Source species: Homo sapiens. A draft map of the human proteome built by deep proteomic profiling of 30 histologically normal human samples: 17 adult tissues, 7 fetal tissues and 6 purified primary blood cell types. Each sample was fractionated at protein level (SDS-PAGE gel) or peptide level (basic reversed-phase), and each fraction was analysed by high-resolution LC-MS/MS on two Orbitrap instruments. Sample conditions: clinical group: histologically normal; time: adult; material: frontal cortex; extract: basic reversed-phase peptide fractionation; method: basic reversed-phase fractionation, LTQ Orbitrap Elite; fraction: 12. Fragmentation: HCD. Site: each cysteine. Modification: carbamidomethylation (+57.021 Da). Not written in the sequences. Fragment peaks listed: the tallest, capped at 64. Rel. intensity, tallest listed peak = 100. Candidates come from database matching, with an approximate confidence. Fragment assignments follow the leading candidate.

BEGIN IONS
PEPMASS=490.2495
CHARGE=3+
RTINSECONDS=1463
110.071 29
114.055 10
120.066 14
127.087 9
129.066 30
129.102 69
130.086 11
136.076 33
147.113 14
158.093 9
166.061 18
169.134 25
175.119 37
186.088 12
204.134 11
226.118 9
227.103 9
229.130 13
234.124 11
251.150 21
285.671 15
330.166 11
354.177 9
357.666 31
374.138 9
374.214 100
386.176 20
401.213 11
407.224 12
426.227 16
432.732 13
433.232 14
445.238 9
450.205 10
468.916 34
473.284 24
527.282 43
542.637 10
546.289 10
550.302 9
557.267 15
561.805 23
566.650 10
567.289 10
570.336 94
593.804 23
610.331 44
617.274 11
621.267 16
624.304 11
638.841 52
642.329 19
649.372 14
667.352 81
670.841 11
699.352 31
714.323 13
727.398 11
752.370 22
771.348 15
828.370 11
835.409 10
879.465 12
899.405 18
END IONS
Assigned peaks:
175.12,y1
374.21,y4
473.28,y5
570.34,y6
285.67,y6 2+
593.80,y11 2+
642.33,y12 2+
670.84,y13 2+
699.35,y14 2+
129.07,b2
186.09,b3
752.37,b8
899.41,b9
450.21,b9 2+
229.13,y2-NH3
879.47,y9-CH4SO
561.81,y11-CH4SO 2+
610.33,y12-CH4SO 2+
638.84,y13-CH4SO 2+
667.35,y14-CH4SO 2+
835.41,b9-CH4SO
158.09,a3
468.92,prec-CH4SO 3+
374.14,internal PEM(+15.99)
567.29,internal PSRPE
714.32,internal PSRPEM(+15.99)
Peptide call: AGGPSRPEM(+15.99)PVGAAR (prob. 99%)
Mods: oxidation on M9
Chemical formula: C60H101N21O20S
Intensity explained: 55%
Stretches of unproven order: S5-E8, G12-A14